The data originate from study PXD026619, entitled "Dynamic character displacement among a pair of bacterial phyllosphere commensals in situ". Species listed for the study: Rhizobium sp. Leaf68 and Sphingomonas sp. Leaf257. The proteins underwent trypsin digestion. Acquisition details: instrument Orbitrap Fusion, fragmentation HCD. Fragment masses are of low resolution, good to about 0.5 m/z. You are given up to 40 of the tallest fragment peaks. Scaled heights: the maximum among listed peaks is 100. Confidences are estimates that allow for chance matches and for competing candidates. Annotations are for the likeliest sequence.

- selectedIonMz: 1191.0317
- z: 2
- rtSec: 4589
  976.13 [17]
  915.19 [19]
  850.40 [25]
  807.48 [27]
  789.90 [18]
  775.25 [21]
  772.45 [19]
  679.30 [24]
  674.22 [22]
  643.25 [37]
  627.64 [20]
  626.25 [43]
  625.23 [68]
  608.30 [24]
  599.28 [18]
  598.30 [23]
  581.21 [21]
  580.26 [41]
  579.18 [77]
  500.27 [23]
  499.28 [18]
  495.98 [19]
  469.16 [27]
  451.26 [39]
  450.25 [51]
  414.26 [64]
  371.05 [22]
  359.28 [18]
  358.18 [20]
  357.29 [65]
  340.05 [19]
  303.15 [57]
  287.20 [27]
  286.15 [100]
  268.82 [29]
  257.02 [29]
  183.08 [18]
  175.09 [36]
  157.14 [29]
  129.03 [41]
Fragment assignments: 175.09 = y(1), 303.15 = y(2), 450.25 = y(3), 579.18 = y(4), 807.48 = y(6), 157.14 = b(1), 286.15 = b(2), 357.29 = b(3), 414.26 = b(4), 643.25 = b(6), 625.23 = b(6)-H2O, 772.45 = b(7)-H2O, 129.03 = a(1), 358.18 = b(3) isotope
Assignment: (+43.01)-LEAGQTFGEPENEEEVEFQR, probable, 90%
Monoisotopic mass: 2380.0455 Da; Precursor mass error: +1.4 ppm; Bonds covered: 10 of 19; Protein match: Adenosylhomocysteinase (ahcY, A0ABU5LNU6); Order taken from the database: Q5-T6, F7-E14, E15-V16